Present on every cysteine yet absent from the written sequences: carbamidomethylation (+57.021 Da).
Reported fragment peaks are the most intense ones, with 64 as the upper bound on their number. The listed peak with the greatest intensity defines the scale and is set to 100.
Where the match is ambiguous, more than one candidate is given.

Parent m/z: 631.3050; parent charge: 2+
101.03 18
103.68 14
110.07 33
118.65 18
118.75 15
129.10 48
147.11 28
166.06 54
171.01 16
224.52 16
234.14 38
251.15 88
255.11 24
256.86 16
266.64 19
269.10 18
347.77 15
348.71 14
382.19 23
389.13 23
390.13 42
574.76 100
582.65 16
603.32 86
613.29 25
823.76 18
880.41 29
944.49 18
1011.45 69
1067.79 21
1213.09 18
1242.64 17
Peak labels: {"y1 +K": 147.11, "y2 +S": 234.14, "y8": 880.41, "y9 +M": 1011.45, "y10++ +H": 574.76, "b2 +IH": 251.15, "b3 +M": 382.19, "y1-H2O": 129.10, "int HM": 269.10, "imm(H)": 110.07}
ID: IHMCQTSVASK
Probability correct: 0.99
Modified residues: only the fixed ones; Elemental formula: C51H88N16O17S2; Calculated monoisotopic mass: 1260.5955 Da; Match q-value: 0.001; Protein's organism: Marchantia polymorpha

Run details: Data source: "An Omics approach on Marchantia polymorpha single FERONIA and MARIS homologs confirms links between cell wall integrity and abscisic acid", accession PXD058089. The sample under study is from Marchantia polymorpha. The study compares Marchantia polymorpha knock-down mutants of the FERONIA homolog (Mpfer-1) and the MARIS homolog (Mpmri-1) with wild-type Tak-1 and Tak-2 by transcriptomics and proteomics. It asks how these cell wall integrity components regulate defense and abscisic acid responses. The sample: run type: fraction series; material: thallus with rhizoids; pooled conditions: Tak-1, Tak-2, Mpfer-1, Mpmri-1; extract: strong cation exchange fractionation; fraction: SCX fraction 8. Digestion: trypsin. Spectra from Q Exactive Plus, fragmentation method HCD.